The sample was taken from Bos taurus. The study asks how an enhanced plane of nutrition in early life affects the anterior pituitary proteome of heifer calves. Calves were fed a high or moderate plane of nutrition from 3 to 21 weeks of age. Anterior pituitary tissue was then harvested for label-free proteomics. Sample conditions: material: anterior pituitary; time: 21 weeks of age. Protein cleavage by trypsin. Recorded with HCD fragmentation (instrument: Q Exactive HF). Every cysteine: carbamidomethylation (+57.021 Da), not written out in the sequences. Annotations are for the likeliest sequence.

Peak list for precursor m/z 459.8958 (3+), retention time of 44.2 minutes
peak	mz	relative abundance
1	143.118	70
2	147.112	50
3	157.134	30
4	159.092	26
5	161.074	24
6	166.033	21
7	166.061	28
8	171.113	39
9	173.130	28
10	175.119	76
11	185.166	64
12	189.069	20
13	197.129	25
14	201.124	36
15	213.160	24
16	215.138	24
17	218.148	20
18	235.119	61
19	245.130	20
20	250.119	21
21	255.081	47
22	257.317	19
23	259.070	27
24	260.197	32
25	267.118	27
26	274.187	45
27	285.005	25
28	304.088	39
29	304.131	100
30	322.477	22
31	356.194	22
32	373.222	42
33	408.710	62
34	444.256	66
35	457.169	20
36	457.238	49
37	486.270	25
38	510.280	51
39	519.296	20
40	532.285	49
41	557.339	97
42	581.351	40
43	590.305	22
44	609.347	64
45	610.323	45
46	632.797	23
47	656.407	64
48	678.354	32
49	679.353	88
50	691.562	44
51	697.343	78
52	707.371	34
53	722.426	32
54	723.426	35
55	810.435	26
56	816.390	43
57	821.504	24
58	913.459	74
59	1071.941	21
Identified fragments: y_1 175.119; y_5 532.285; y_6 679.353; y_7^2 408.710; y_8 913.459; y_8^2 457.238; y_11^2 632.797; b_2 171.113; a_2 143.118
What it could be: {"LGMYPHFNSVGR": 0.99}
Elemental formula: C62H92N18O16S
Explained intensity: 22%
Backbone bonds with an ion: 7 of 11
Protein: Hyaluronidase-2 (HYAL2, Q8SQG8)
Residues: 86-97
Protein's organism: Bos taurus
Observed mass: 1376.666 Da
Order not fixed by the main ion series: M3-Y4, N8-G11
Probably co-isolated: GRAPQVLVLAPTR (3+, m/z 459.95): y_3 373.222; y_4 444.256; b_5 510.280; y_5 557.339; b_6 609.347; y_6 656.407; b_7 722.426; b_8 821.504